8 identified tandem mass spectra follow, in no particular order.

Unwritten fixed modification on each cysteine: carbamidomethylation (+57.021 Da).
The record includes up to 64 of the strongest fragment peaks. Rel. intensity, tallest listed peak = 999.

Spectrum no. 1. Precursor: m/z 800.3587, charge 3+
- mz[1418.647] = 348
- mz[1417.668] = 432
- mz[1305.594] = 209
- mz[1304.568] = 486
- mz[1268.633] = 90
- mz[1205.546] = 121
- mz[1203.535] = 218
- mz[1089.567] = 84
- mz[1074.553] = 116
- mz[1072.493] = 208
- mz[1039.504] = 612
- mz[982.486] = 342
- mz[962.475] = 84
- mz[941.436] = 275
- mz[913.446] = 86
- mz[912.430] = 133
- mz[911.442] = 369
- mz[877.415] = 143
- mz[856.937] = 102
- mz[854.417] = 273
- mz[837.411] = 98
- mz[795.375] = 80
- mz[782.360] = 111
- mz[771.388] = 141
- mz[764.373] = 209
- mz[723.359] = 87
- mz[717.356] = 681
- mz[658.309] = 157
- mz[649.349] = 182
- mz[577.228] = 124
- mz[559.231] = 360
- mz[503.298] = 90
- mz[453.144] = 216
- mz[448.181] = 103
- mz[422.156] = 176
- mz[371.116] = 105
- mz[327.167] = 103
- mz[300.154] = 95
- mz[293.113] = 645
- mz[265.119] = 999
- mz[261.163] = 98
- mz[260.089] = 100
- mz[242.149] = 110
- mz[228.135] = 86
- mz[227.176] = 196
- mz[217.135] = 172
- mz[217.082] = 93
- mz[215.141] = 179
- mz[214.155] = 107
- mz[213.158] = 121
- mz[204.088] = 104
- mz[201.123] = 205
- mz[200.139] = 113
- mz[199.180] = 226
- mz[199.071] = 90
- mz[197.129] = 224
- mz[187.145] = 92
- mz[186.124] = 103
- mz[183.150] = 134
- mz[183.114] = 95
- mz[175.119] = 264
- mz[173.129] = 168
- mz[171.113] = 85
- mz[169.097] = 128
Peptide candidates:
- YEEFDNAIITMMSHPTDAWK 0.90
Molecular formula: C107H155N25O34S2; Observed mass: 2398.054 Da
Interpreted peaks: 265.119 (a2) | 717.356 (y6) | 293.113 (b2) | 1304.568 (y11) | 1417.668 (y12) | 941.436 (y8) | 854.417 (y7) | 1203.535 (y10) | 1072.493 (y9) | 422.156 (b3) | 448.181 (int. FDNA)

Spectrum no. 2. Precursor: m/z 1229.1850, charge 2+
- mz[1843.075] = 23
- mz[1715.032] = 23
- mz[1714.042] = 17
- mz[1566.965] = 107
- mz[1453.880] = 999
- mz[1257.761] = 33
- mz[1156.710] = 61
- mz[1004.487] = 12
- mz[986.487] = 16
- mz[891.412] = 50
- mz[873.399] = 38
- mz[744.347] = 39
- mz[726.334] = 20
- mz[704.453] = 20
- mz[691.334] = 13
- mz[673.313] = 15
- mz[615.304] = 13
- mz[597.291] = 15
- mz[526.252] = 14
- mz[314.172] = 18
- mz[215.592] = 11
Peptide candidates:
- AELATEEFIPVTPILEGFVILR 0.90
Molecular formula: C116H185N25O33; Observed mass: 2456.355 Da
Interpreted peaks: 1453.880 (y13) | 1566.965 (y14) | 1156.710 (y10) | 891.412 (b8) | 744.347 (b7) | 873.399 (b8-H2O) | 1257.761 (y11) | 1843.075 (y16) | 1715.032 (y15 13C) | 726.334 (b7-H2O) | 704.453 (y6) | 314.172 (b3) | 1714.042 (y15) | 986.487 (b9-H2O) | 597.291 (b6-H2O) | 615.304 (b6) | 1004.487 (b9)

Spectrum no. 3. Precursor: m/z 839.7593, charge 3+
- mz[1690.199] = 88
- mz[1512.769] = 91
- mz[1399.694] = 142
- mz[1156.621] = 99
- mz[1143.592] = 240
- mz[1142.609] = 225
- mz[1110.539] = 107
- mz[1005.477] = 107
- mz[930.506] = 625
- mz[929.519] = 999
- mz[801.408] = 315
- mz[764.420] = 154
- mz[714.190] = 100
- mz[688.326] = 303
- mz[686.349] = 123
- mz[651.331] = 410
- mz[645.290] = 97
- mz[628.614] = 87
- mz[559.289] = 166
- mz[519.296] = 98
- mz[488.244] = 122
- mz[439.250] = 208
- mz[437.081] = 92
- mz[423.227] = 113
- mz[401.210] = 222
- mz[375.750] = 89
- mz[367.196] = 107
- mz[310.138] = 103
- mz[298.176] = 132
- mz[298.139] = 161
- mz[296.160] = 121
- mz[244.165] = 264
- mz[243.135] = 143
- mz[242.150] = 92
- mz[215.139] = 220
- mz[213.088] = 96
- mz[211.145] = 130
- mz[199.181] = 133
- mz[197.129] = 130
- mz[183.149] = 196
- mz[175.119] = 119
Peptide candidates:
- ELAAEMAAAFLNENLPEAIFGAPK 0.90
Molecular formula: C114H177N27O35S; Observed mass: 2516.256 Da
Interpreted peaks: 929.519 (y9) | 244.165 (y2) | 215.139 (a2) | 298.139 (int. PEA) | 243.135 (b2) | 1399.694 (y13) | 298.176 (y3-NH3) | 296.160 (b3-H2O) | 1005.477 (b10) | 367.196 (b4-H2O) | 1156.621 (y11) | 519.296 (y5) | 645.290 (b6)

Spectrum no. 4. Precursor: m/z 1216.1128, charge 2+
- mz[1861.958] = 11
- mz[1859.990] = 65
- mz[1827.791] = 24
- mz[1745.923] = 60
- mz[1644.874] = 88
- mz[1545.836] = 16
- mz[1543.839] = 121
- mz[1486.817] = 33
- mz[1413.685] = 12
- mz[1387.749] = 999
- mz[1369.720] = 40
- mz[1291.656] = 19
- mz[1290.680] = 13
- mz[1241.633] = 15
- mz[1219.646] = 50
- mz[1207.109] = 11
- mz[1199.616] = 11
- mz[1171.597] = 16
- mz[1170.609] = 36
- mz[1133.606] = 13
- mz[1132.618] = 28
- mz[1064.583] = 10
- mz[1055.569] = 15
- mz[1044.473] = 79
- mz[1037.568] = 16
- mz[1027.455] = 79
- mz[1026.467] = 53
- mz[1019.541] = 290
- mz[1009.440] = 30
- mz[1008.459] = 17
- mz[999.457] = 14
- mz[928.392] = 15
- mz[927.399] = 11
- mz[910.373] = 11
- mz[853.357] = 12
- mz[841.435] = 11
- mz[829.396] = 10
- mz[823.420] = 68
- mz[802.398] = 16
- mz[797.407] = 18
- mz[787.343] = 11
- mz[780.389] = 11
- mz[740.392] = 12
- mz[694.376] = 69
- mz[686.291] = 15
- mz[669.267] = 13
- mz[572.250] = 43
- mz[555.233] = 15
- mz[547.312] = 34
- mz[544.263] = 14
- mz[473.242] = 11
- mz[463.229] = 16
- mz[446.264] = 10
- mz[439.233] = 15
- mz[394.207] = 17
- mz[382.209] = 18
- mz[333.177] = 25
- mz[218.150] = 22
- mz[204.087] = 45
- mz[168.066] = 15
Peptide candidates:
- CSGPGLNTTGVPASLPVEFTIDAK 0.99
Molecular formula: C106H171N27O36S; Observed mass: 2430.211 Da
Interpreted peaks: 1387.749 (y13) | 1019.541 (y9) | 1543.839 (y15) | 1644.874 (y16) | 1044.473 (b11) | 1027.455 (b11-NH3) | 694.376 (y6) | 823.420 (y7) | 1859.990 (y18) | 1745.923 (y17) | 1026.467 (b11-H2O) | 1219.646 (y11) | 572.250 (b6) | 1369.720 (y13-H2O) | 547.312 (y5) | 1486.817 (y14) | 1132.618 (y10) | 333.177 (y3) | 218.150 (y2) | 382.209 (int. PGLN) | 928.392 (b10-NH3) | 1055.569 (y21-NH3++) | 686.291 (b7) | 669.267 (b7-NH3) | 1290.680 (y12) | 473.242 (int. PVEF) | 1207.109 (precursor-H2O++) | 927.399 (b10-H2O) | 787.343 (b8) | 446.264 (y4)

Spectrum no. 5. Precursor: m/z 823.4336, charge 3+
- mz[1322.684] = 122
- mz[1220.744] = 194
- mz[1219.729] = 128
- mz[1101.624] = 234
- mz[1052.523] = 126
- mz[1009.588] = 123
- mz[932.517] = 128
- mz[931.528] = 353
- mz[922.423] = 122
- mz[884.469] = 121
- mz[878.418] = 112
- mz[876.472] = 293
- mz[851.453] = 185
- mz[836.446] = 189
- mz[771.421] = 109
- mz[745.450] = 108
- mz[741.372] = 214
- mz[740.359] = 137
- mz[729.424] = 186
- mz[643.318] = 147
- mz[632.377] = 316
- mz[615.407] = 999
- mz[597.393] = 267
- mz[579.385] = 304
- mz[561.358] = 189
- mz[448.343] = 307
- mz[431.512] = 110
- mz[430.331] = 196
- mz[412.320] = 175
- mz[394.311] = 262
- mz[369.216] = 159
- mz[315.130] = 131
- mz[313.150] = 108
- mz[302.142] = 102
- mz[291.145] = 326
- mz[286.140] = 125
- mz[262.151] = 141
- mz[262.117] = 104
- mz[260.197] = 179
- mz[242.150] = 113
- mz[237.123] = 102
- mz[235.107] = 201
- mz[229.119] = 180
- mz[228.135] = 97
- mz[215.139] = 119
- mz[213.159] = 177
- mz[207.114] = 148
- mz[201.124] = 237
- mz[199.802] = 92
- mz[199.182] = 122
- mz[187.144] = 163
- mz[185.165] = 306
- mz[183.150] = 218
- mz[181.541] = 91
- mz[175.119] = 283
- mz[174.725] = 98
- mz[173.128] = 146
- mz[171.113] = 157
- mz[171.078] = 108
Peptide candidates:
- NQQQQIIEAQDAGLDALASVLSR 0.90
Molecular formula: C103H174N32O38; Observed mass: 2467.279 Da
Interpreted peaks: 931.528 (y9) | 632.377 (y6) | 175.119 (y1) | 1101.624 (y11) | 262.151 (y2) | 740.359 (b6) | 745.450 (y7)

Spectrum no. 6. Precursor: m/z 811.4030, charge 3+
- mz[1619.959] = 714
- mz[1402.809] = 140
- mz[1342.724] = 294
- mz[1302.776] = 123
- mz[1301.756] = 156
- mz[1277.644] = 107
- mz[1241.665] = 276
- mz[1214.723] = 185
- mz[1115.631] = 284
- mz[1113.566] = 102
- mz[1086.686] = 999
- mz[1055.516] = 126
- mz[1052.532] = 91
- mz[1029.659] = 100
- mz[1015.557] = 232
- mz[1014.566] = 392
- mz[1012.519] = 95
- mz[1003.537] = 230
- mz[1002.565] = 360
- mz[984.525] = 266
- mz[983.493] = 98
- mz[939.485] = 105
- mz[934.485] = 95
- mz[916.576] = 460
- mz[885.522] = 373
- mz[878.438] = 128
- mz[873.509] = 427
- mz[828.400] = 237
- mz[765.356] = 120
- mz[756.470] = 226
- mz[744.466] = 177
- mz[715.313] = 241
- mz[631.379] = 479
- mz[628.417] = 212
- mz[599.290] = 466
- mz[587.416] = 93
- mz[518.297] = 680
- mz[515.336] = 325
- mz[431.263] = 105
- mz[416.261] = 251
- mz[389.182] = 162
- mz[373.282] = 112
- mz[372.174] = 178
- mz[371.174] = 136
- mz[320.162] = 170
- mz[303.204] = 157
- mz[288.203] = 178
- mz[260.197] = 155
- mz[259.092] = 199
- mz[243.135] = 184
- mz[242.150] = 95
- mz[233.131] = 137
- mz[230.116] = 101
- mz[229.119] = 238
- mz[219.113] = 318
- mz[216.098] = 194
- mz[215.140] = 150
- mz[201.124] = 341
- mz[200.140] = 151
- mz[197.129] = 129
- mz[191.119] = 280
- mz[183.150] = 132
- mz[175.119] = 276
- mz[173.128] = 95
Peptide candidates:
- VEEELDLSEDSALEELLSQGVK 0.99
Molecular formula: C103H170N24O43; Observed mass: 2431.187 Da
Interpreted peaks: 518.297 (y5) | 631.379 (y6) | 873.509 (y8) | 201.124 (a2) | 1115.631 (y10) | 715.313 (b6) | 229.119 (b2) | 828.400 (b7) | 744.466 (y7) | 303.204 (y3) | 431.263 (y4)

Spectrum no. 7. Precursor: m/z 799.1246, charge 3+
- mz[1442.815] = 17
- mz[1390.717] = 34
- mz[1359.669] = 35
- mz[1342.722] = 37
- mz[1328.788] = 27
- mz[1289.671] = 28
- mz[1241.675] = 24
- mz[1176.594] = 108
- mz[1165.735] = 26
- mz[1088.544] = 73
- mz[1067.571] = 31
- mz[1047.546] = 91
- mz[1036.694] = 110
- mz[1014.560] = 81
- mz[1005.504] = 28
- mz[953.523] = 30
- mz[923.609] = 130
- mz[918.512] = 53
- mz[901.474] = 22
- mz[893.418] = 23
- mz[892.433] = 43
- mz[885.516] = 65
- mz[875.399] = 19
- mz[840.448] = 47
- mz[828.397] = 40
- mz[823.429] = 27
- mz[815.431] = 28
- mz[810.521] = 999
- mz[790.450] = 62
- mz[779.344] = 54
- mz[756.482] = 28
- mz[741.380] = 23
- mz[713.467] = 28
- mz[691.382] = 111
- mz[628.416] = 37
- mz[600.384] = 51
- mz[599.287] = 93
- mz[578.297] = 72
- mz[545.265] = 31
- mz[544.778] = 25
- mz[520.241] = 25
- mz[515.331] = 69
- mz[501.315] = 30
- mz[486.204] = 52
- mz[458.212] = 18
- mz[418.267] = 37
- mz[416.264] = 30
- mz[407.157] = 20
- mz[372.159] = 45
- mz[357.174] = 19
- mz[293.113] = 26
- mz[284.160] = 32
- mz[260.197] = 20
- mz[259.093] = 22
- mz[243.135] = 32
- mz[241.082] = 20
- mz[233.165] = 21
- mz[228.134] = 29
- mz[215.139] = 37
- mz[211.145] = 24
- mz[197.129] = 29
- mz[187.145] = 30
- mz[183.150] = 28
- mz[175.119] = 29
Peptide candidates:
- STIENPVVINYELLPLVNLVR 0.99
Molecular formula: C110H183N27O32; Observed mass: 2394.352 Da
Interpreted peaks: 810.521 (y7) | 923.609 (y8) | 1036.694 (y9) | 600.384 (y5) | 840.448 (b8) | 215.139 (int. TI) | 1359.669 (b12) | 243.135 (int. IE) | 284.160 (b3-H2O) | 545.265 (b5) | 1067.571 (b10) | 187.145 (int. TI-CO) | 501.315 (y4) | 953.523 (b9) | 175.119 (y1) | 228.134 (int. IN) | 197.129 (int. PV) | 183.150 (int. LP-CO) | 713.467 (y6) | 823.429 (b8-NH3) | 1328.788 (y11) | 293.113 (int. YE) | 1165.735 (y10) | 520.241 (int. INYE) | 211.145 (int. LP) | 741.380 (b7) | 407.157 (int. NYE) | 1442.815 (y12)

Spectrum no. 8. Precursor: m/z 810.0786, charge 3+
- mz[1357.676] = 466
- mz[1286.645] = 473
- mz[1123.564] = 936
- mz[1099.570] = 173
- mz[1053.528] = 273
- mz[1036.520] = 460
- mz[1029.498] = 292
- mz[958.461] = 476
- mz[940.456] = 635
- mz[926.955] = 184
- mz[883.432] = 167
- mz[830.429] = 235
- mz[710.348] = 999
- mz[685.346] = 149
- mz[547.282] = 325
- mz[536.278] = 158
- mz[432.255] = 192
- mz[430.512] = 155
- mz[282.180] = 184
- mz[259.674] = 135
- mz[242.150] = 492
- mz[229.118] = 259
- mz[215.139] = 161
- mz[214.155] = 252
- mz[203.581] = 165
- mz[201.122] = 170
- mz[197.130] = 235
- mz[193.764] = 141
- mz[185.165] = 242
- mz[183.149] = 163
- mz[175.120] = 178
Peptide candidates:
- QLSDWSLAGLAYSNLVYDWVK 0.90
Molecular formula: C114H166N26O33; Observed mass: 2427.214 Da
Interpreted peaks: 710.348 (y5) | 1123.564 (y9) | 940.456 (b9-H2O) | 242.150 (b2) | 958.461 (b9) | 1286.645 (y10) | 1357.676 (y11) | 547.282 (y4) | 1053.528 (b10-H2O) | 214.155 (a2) | 432.255 (y3) | 201.122 (int. LS) | 883.432 (b8-H2O)

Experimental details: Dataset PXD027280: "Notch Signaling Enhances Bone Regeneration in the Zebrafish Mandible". The origin of the sample is Danio rerio. The digesting enzyme was trypsin. Acquisition was done on Q Exactive HF. The software merged each recognised isotope cluster into one peak at charge 1.